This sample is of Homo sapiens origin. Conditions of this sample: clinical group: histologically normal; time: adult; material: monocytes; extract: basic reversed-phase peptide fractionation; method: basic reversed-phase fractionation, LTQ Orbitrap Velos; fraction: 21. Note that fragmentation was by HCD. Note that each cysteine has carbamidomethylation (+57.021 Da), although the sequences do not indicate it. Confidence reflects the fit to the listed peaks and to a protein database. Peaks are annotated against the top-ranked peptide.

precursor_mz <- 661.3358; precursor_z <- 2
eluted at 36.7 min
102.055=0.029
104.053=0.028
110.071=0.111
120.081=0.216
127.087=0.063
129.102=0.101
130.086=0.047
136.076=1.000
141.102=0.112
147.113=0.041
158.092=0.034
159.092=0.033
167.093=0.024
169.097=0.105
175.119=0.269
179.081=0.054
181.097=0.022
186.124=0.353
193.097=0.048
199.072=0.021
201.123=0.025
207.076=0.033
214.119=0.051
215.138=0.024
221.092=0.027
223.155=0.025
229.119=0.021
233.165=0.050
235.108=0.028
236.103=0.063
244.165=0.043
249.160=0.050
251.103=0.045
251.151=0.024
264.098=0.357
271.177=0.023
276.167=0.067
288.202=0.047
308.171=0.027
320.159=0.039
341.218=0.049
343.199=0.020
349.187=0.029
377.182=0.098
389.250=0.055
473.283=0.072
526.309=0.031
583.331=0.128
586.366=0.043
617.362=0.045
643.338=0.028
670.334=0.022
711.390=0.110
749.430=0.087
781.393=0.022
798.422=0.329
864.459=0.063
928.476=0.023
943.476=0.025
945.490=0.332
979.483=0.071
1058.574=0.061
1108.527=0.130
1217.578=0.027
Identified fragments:
- 175.12: y1
- 276.17: y2
- 389.25: y3
- 526.31: y4
- 583.33: y5
- 711.39: y6
- 798.42: y7
- 945.49: y8
- 1058.57: y9
- 264.10: b2
- 377.18: b3
- 158.09: y1-NH3
- 781.39: y7-NH3
- 236.10: a2
- 349.19: a3
- 215.14: internal LT
- 223.16: internal HL-CO
- 235.11: internal FS
- 251.15: internal HL
- 308.17: internal GHL
- 110.07: imm(H)
- 120.08: imm(F)
- 136.08: imm(Y)
Putative peptide: [Carbamyl]-GYLFSQGHLTR
How sure: very strong, 99%
Other candidates: nothing close
Theoretical neutral mass: 1320.6575 Da | Intensity explained: 61% | Cleavages seen: 9 of 10 | Taxon: Homo sapiens | Precursor neutral mass: 1320.657 Da | Order not fixed by the main ion series: G1-Y2